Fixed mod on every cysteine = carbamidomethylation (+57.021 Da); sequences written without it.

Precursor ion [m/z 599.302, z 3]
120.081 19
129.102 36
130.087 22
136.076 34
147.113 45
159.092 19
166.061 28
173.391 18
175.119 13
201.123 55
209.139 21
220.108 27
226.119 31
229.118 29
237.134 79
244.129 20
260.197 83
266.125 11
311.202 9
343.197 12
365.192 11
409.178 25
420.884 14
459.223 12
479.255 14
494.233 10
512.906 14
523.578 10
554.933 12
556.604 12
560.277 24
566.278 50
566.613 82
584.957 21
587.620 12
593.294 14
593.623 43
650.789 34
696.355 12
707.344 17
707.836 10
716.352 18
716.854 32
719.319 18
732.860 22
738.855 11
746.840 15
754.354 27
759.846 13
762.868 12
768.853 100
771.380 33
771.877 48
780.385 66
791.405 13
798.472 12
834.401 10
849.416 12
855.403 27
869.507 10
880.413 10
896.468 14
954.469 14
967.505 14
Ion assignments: 768.853 b14++ | 260.197 y2 | 566.613 y15+++ M+1 | 237.134 b2 | 780.385 y14++ | 201.123 internal IS | 566.278 y15+++ | 771.877 y14-NH3++ | 147.113 y1 | 593.623 precursor-NH3+++ | 129.102 y1-H2O | 771.380 y14-H2O++ | 229.118 internal DI | 409.178 b7++ | 130.087 y1-NH3 | 209.139 a2 | 120.081 F immonium | 716.352 y13++ | 707.344 y13-H2O++ | 593.294 precursor-H2O+++ | 759.846 b14-H2O++ | 696.355 y6 | 365.192 b3 | 266.125 internal HQ | 707.836 y13-NH3++ | 494.233 b9++
Top candidate: VHQALTEVAISSFDIK with a calcium ion in place of two protons (+37.947 Da); the site is not settled, possible
Observed mass: 1794.884 Da

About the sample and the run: Label-free metaproteomics of stool microbes from healthy volunteers and ulcerative colitis patients, run in parallel with 16S rRNA sequencing, to find proteins differing between the groups. A subset of samples was also enriched with a biotinylated fluorophosphonate probe to profile active serine hydrolases. Sample conditions: organism: human gut microbiota; material: fecal microbes (stool). Protease used: trypsin. Which instrument and fragmentation? Orbitrap Fusion and HCD.